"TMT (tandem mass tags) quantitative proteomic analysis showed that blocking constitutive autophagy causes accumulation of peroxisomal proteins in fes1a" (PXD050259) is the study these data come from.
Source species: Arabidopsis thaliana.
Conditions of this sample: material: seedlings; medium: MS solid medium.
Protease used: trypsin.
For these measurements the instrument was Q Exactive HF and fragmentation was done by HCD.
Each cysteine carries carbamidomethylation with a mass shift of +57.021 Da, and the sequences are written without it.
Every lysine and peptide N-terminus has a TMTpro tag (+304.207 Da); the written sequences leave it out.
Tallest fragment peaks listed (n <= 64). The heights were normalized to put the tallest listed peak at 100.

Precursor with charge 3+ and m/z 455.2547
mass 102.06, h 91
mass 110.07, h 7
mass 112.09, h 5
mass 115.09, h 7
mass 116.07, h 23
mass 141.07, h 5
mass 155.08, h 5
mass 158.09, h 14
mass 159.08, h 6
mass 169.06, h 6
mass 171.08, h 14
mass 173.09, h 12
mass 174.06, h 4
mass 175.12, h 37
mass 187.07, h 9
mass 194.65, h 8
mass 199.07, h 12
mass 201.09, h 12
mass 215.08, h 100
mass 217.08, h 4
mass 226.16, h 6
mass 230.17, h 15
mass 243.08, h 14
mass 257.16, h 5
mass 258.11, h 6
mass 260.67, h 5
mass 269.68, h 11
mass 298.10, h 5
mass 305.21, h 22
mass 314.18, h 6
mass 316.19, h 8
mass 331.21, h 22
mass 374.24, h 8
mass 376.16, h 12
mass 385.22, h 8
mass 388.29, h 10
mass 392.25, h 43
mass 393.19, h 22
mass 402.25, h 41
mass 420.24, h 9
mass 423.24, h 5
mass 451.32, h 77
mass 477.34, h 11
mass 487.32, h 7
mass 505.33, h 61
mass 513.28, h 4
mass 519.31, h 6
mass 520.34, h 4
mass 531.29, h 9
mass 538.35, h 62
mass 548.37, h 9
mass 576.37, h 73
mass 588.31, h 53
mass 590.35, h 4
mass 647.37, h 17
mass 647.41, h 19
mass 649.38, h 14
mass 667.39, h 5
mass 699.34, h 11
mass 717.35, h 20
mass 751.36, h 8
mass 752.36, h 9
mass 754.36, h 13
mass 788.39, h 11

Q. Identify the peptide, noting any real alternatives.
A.
* SLAAEGEAGVR 99%

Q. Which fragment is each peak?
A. 102.06: imm. E, 576.37: b3, 505.33: b2, 588.31: y6, 392.25: b1, 402.25: y4, 175.12: y1, 331.21: y3, 305.21: intact tag, 717.35: y7, 647.41: b4, 158.09: y1-NH3, 477.34: a2, 699.34: y7-H2O, 788.39: y8, 531.29: y5, 548.37: a3, 385.22: y4-NH3, 487.32: b2-H2O, 314.18: y3-NH3, 258.11: int. AEG, 112.09: imm. R-NH3, 257.16: y2-NH3, 513.28: y5-H2O